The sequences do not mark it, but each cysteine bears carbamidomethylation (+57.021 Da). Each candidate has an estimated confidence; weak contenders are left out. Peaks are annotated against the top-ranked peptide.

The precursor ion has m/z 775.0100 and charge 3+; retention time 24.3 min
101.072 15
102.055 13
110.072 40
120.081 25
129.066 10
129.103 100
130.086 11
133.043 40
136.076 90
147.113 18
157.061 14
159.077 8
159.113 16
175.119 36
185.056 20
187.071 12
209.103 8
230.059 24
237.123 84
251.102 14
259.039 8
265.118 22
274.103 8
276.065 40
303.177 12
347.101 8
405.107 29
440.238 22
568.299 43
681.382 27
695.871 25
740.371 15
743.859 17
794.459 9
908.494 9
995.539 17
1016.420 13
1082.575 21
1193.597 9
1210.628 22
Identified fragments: 175.119 is y1 +R, 303.177 is y2 +Q, 440.238 is y3 +H, 568.299 is y4 +Q, 681.382 is y5 +I, 794.459 is y6 +L, 908.494 is y7 +N, 995.539 is y8 +S, 1082.575 is y9 +S, 1210.628 is y10 +Q, 276.065 is b2 +CD, 405.107 is b3 +E, 1193.597 is y10-NH3, 133.043 is a1, 159.077 is int GE-CO, 187.071 is int GE, 274.103 is int GES, 347.101 is int ECG, 101.072 is immonium Q, 102.055 is immonium E, 110.072 is immonium H, 120.081 is immonium F
First choice: CDECGESFKQSSNLIQHQR, 0.99
Bond coverage: 12 of 18
Source protein: Zinc finger protein 22 (ZNF22, P17026)
Protein positions: 113-131
Taxon: Homo sapiens
Measured neutral mass: 2322.008 Da
Order not shown by the fragments: C1-D2, C4-K9

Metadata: In terms of species, the sample is from Homo sapiens. Digestion enzyme: trypsin. The peptide ions were fragmented by HCD.